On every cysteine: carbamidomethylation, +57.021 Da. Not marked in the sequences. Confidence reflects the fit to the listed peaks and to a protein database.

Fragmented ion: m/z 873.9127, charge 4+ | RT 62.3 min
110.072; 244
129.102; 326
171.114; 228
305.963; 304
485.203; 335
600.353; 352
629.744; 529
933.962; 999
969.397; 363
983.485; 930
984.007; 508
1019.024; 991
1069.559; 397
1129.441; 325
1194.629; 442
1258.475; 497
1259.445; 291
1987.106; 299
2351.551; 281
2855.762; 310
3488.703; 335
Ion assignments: none
Possible peptides: unassigned
Observed mass: 3491.622 Da

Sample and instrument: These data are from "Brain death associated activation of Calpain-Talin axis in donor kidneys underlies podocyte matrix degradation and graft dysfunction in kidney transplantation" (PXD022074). Sample organism: Homo sapiens. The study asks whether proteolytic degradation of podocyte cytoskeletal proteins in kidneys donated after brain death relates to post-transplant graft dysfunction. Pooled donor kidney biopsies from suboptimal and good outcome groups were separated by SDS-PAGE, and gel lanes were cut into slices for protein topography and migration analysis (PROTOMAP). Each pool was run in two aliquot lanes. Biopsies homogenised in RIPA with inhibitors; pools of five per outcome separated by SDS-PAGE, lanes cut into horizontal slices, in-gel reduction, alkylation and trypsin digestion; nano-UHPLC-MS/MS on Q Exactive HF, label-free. Conditions of this sample: run type: fraction series; material: kidney cortex biopsy, pooled; fraction: gel slice 20. The proteins were cleaved with trypsin. Analysis was carried out on Q Exactive HF.